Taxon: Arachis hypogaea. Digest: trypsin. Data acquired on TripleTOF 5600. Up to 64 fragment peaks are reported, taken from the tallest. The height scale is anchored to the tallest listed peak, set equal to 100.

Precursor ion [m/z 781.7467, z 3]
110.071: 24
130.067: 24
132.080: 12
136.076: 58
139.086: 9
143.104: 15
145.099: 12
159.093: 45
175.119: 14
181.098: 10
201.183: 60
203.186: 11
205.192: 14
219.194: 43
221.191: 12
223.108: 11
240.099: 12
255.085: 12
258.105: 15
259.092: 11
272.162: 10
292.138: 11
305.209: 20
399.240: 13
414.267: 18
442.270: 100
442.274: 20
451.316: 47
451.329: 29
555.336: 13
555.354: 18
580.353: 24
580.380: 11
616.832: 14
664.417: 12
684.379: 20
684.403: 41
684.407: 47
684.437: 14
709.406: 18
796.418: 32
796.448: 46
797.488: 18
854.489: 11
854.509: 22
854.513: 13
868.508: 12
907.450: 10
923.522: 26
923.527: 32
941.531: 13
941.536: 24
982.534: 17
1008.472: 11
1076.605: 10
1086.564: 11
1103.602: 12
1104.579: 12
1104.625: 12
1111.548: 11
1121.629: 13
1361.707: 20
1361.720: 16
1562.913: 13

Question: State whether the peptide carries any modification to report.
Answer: Yes, an iTRAQ 8-plex tag on the N-terminus and an iTRAQ 8-plex tag on K14.

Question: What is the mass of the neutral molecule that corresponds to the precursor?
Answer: 2342.218 Da, obtained as 3 × (m/z − 1.00728).

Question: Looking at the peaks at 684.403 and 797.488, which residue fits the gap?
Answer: That is a gap of 113.085, so it matches leucine or isoleucine (L/I) (residue mass 113.084).

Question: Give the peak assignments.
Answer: 451.316 y1, 580.353 y2, 709.406 y3, 796.448 y4, 982.534 y5, 1111.548 y6, 442.270 b1, 555.354 b2, 684.403 b3, 797.488 b4, 399.240 b4^2, 854.509 b5, 941.536 b6, 1104.579 b7, 616.832 b8^2, 1361.707 b9, 923.527 b6-H2O, 1076.605 a7, 259.092 int. EE, 110.071 immonium H, 136.076 immonium Y, 159.093 immonium W

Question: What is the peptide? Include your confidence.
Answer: [iTRAQ8plex]-HLEIGSYQEWSEEK[iTRAQ8plex] (prob. 0.99)

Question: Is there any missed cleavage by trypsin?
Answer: No missed cleavages.

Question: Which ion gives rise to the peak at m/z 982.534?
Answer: m/z 982.534 is labelled y5, which refers to the last 5 residues (WSEEK), charge 1+.

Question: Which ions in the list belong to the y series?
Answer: y1, y2, y3, y4, y5 and y6.